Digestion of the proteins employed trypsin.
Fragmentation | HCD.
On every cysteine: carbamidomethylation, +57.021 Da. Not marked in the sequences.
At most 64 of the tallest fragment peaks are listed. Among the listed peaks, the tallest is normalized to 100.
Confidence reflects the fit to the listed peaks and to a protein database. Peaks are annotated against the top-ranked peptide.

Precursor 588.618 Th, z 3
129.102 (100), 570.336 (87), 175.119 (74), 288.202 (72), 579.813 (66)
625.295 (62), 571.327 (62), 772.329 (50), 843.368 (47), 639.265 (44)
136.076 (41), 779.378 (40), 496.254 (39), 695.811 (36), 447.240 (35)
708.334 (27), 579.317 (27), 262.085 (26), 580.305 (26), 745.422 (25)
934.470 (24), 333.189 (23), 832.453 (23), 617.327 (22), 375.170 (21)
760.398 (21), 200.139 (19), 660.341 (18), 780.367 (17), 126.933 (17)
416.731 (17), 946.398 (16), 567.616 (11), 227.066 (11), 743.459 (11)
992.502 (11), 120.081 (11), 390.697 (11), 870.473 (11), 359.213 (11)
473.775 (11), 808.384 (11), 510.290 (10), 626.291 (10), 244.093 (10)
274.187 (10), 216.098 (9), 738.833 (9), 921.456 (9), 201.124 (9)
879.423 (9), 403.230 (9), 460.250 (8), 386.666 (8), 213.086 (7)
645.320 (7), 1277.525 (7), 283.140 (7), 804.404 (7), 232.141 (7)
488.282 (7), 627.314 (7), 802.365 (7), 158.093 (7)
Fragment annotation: 175.119: y1 | 232.141: y2 | 333.189: y3 | 496.254: y4 | 625.295: y5 | 772.329: y6 | 386.666: y6²⁺ | 843.368: y7 | 645.320: b6 | 808.384: b7 | 992.502: b9 | 158.093: y1-NH3 | 708.334: y6-CH4SO | 627.314: b6-H2O | 617.327: a6 | 136.076: imm(Y)
Best hit: KTKDGDYLAM[+15.9949]EYTGR (very likely)
Monoisotopic mass: 1762.8196 Da | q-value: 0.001